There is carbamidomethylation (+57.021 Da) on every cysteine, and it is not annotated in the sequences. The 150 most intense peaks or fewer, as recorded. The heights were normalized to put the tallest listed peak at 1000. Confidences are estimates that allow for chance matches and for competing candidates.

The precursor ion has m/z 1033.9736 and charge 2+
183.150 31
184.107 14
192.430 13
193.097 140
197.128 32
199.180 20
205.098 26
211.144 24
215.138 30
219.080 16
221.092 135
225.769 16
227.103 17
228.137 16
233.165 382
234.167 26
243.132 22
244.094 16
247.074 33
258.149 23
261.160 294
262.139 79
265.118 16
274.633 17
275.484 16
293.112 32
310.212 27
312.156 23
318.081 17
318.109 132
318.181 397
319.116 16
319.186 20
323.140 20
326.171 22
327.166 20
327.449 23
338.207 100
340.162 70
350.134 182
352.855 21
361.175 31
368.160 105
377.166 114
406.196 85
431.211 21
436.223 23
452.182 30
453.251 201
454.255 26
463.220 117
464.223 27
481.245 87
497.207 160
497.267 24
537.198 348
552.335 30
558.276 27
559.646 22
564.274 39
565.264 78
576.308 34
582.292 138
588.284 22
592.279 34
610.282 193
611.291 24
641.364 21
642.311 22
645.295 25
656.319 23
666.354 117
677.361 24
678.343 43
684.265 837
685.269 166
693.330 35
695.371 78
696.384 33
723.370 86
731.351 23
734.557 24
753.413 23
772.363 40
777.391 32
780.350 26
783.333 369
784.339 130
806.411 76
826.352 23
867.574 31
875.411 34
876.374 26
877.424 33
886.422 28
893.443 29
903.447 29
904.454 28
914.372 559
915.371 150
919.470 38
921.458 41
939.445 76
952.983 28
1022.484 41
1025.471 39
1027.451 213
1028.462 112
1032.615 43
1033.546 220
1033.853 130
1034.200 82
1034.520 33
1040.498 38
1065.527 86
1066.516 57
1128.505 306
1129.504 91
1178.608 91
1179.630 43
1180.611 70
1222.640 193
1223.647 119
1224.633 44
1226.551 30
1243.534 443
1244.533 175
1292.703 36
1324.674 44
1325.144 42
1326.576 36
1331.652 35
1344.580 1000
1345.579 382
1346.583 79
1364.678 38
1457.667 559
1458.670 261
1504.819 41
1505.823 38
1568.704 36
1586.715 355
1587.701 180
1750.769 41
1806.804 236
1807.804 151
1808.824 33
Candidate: LFGYELTDTIMVFCDDK
Reliability: 0.90
Elemental formula: C93H139N19O30S2 | Error: -2.4 ppm | Observed mass: 2065.933 Da | Order not fixed by the main ion series: L1-F2, D16-K17
Peaks accounted for:
mz,ion
193.097,int. GY-CO
197.128,int. LT-H2O
205.098,int. FG
215.138,int. LT
221.092,int. GY
233.165,a2
234.167,a2 isotope
243.132,int. EL
261.160,b2
262.139,y2
265.118,int. YE-CO
293.112,int. YE
318.181,b3
319.186,b3 isotope
350.134,int. GYE
368.160,int. FGY
377.166,y3
406.196,int. YEL
431.211,int. LTDT
453.251,a4
454.255,a4 isotope
463.220,int. GYEL
464.223,int. GYEL isotope
481.245,b4
497.207,int. FGYE
537.198,y4
582.292,a5
592.279,b5-H2O
610.282,b5
684.265,y5
685.269,y5 isotope
695.371,a6
723.370,b6
783.333,y6
784.339,y6 isotope
806.411,b7-H2O
914.372,y7
915.371,y7 isotope
939.445,b8
1022.484,b9-H2O
1025.471,prec-NH3++
1027.451,y8
1028.462,y8 isotope
1040.498,b9
1128.505,y9
1129.504,y9 isotope
1243.534,y10
1244.533,y10 isotope
1326.576,y11-H2O
1344.580,y11
1345.579,y11 isotope
1346.583,y11 2nd isotope
1457.667,y12
1458.670,y12 isotope
1568.704,y13-H2O
1586.715,y13
1806.804,y15
1807.804,y15 isotope

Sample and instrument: Species sampled: Homo sapiens. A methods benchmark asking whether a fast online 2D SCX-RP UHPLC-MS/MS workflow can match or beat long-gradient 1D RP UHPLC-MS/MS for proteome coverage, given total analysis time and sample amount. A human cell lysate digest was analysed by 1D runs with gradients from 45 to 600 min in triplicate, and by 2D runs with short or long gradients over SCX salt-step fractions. Sample details: run type: fraction series; material: cell lysate tryptic digest; method: 2D SCX-RP UHPLC-MS/MS, long gradients; fraction: SCX 500 mM salt step. Frag. method: HCD.